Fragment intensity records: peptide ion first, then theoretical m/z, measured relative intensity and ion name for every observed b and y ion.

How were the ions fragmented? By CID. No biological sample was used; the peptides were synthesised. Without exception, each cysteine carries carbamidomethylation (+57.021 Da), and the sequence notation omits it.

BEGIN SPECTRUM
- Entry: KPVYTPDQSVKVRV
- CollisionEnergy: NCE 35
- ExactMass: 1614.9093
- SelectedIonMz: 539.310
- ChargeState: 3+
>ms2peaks
226.155|50 b2
251.179|20 y4 2+
274.187|50 y2
300.713|20 y5 2+
325.223|30 b3
344.229|50 y6 2+
373.256|100 y3
401.211|10 b7 2+
408.259|370 y7 2+
465.240|10 b8 2+
465.772|20 y8 2+
488.287|50 b4
501.351|250 y4
508.756|20 b9 2+
514.298|370 y9 2+
564.822|160 y10 2+
589.334|70 b5
600.419|80 y5
646.354|529 y11 2+
686.387|30 b6
687.451|130 y6
695.888|280 y12 2+
744.414|999 y13 2+
801.414|280 b7
815.510|50 y7
929.473|10 b8
930.537|20 y8
1016.505|20 b9
1027.589|130 y9
1115.573|20 b10
1128.637|40 y10
1291.700|30 y11
END SPECTRUM

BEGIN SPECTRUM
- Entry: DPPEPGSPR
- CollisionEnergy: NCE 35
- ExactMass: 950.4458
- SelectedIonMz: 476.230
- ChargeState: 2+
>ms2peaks
213.087|240 b2
257.143|30 y5 2+
272.172|70 y2
310.140|70 b3
359.204|10 y3
370.190|799 y7 2+
416.225|20 y4
418.717|420 y8 2+
439.182|649 b4
513.278|979 y5
642.321|90 y6
680.289|50 b7
739.373|999 y7
END SPECTRUM

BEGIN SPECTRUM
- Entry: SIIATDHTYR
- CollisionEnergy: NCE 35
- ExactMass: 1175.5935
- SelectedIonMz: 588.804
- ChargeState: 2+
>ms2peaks
175.119|40 y1
201.123|100 b2
314.207|110 b3
338.182|50 y2
346.162|10 y5 2+
369.693|20 b7 2+
385.245|60 b4
396.685|90 y6 2+
432.204|180 y7 2+
439.230|80 y3
486.292|40 b5
488.746|999 y8 2+
501.748|60 b9 2+
545.288|70 y9 2+
576.289|300 y4
601.319|80 b6
691.316|190 y5
738.378|60 b7
792.363|380 y6
839.426|40 b8
863.401|470 y7
976.485|280 y8
1002.489|30 b9
END SPECTRUM

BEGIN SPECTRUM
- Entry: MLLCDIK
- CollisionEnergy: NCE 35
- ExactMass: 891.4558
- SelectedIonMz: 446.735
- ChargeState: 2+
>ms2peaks
147.113|20 y1
245.132|330 b2
260.197|190 y2
324.673|20 y5 2+
358.216|60 b3
375.224|20 y3
381.215|20 y6 2+
518.247|10 b4
535.254|140 y4
633.273|220 b5
648.339|999 y5
746.358|20 b6
761.423|190 y6
END SPECTRUM

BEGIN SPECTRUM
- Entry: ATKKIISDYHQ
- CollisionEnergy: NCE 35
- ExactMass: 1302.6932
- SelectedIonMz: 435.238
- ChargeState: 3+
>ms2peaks
147.076|140 y1
173.092|50 b2
271.687|20 b5 2+
284.135|50 y2
301.187|70 b3
325.132|40 y5 2+
328.229|100 b6 2+
371.745|80 b7 2+
381.674|60 y6 2+
429.282|559 b4
447.199|200 y3
502.264|110 y8 2+
510.790|20 b9 2+
542.366|100 b5
562.226|150 y4
566.311|460 y9 2+
579.319|999 b10 2+
616.835|140 y10 2+
649.258|300 y5
655.450|30 b6
762.342|30 y6
857.509|30 b8
875.426|20 y7
1003.521|10 y8
1020.572|20 b9
END SPECTRUM

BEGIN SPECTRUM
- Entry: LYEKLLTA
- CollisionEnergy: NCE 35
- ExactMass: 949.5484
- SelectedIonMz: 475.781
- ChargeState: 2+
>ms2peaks
191.103|110 y2
277.155|350 b2
304.187|20 y3
406.197|50 b3
417.271|200 y4
419.239|50 y7 2+
431.258|190 b7 2+
534.292|10 b4
545.366|110 y5
647.376|40 b5
674.408|999 y6
760.460|180 b6
837.472|110 y7
861.508|70 b7
END SPECTRUM

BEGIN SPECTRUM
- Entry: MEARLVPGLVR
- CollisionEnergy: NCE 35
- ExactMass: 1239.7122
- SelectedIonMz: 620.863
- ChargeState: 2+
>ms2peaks
261.090|20 b2
484.273|10 b9 2+
488.229|30 b4
490.822|999 y9 2+
541.346|140 y5
555.343|10 y10 2+
640.414|50 y6
700.381|70 b6
753.498|80 y7
854.455|10 b8
967.539|60 b9
1066.608|70 b10
END SPECTRUM

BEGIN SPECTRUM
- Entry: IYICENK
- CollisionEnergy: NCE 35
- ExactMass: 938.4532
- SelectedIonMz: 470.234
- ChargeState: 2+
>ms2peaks
261.156|30 y2
277.155|330 b2
332.160|30 y5 2+
390.198|70 y3
413.692|20 y6 2+
550.269|220 b4
663.313|999 y5
679.312|30 b5
826.376|120 y6
END SPECTRUM

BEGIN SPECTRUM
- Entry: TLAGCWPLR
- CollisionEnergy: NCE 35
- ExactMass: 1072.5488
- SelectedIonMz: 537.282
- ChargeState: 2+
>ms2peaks
175.119|20 y1
215.139|240 b2
286.176|70 b3
343.198|20 b4
366.187|30 y5 2+
385.256|170 y3
394.697|20 y6 2+
430.216|190 y7 2+
486.758|30 y8 2+
503.228|40 b5
571.335|150 y4
689.308|60 b6
731.366|70 y5
788.387|290 y6
859.424|999 y7
899.444|30 b8
END SPECTRUM

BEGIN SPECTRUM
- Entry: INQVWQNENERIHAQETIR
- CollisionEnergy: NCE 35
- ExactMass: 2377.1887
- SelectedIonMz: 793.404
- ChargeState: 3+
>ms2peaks
356.193|60 b3
359.198|10 y6 2+
389.251|20 y3
427.728|10 y7 2+
455.261|30 b4
518.293|20 y4
562.320|60 y9 2+
626.841|30 y10 2+
641.341|40 b5
646.352|40 y5
683.863|60 y11 2+
706.339|40 b11 2+
717.389|150 y6
748.384|110 y12 2+
762.881|90 b12 2+
769.399|60 b6
805.406|150 y13 2+
831.411|50 b13 2+
854.448|40 y7
866.929|20 b14 2+
869.435|240 y14 2+
930.959|20 b15 2+
962.475|999 y15 2+
967.532|20 y8
995.480|30 b16 2+
1012.485|390 b8
1046.004|10 b17 2+
1076.038|190 y17 2+
1102.546|20 b18 2+
1133.060|40 y18 2+
END SPECTRUM

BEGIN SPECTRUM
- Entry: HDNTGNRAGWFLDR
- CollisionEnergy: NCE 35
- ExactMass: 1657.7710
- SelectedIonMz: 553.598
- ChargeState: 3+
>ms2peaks
175.119|90 y1
234.596|30 b4 2+
253.093|180 b2
367.136|20 b3
398.178|30 b7 2+
403.230|20 y3
433.697|20 b8 2+
462.208|10 b9 2+
468.184|20 b4
510.772|10 y8 2+
525.205|20 b5
596.305|60 y10 2+
628.781|50 b11 2+
639.248|10 b6
646.828|140 y11 2+
685.323|50 b12 2+
703.850|829 y12 2+
736.378|10 y5
742.837|370 b13 2+
761.363|999 y13 2+
793.399|40 y6
864.436|40 y7
END SPECTRUM

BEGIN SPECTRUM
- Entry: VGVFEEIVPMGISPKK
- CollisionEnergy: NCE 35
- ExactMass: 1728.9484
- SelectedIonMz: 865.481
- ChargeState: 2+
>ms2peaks
372.261|60 y3
459.293|130 y4
532.277|30 b5
572.377|30 y5
599.847|20 y11 2+
629.398|60 y6
661.319|70 b6
664.368|20 y12 2+
737.902|220 y13 2+
760.439|60 y7
774.403|300 b7
787.437|80 y14 2+
815.947|70 y15 2+
857.491|999 y8
873.472|60 b8
956.560|500 y9
1069.644|250 y10
1101.565|20 b10
1158.586|10 b11
1198.686|230 y11
1271.670|60 b12
1327.729|120 y12
1358.702|30 b13
1474.797|30 y13
1583.850|10 b15
END SPECTRUM

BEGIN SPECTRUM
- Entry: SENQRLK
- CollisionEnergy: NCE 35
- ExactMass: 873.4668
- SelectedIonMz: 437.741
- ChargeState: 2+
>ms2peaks
147.113|212 y1
217.082|333 b2
260.197|91 y2
308.146|61 b5 2+
329.703|999 y5 2+
331.125|61 b3
364.688|91 b6 2+
394.225|242 y6 2+
416.298|515 y3
544.357|212 y4
615.284|182 b5
658.399|757 y5
728.369|424 b6
END SPECTRUM

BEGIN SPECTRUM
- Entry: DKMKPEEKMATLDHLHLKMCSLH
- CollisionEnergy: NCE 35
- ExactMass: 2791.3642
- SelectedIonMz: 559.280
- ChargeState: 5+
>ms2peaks
243.792|20 b6 3+
244.129|40 b2
252.136|10 b4 2+
269.161|20 y2
324.136|40 y5 2+
356.193|50 y3
365.184|10 b6 2+
373.184|10 b9 3+
375.170|60 b3
388.183|50 y6 2+
429.705|20 b7 2+
444.725|60 y7 2+
464.229|40 y11 3+
468.240|30 b12 3+
493.752|40 b8 2+
501.923|130 y12 3+
503.265|140 b4
506.583|50 b13 3+
516.224|110 y4
535.606|20 y13 3+
559.285|20 y14 3+
569.797|100 y9 2+
589.964|100 b15 3+
594.791|50 b10 2+
635.650|150 b16 3+
638.326|999 y10 2+
645.315|60 b11 2+
647.264|220 y5
673.345|60 b17 3+
688.678|30 y17 3+
695.840|170 y11 2+
701.857|90 b12 2+
716.043|70 b18 3+
729.360|210 b6
731.692|50 y18 3+
752.382|160 y12 2+
759.371|170 b13 2+
759.723|220 b19 3+
775.359|80 y6
802.905|120 y13 2+
806.741|20 y20 3+
813.067|20 b20 3+
827.900|100 b14 2+
838.424|90 y14 2+
842.078|30 b21 3+
858.403|50 b7
879.772|10 b22 3+
884.442|30 b15 2+
888.443|70 y7
903.944|30 y15 2+
952.971|10 b16 2+
986.498|20 b8
1009.514|10 b17 2+
1025.502|20 y8
1032.513|20 y17 2+
END SPECTRUM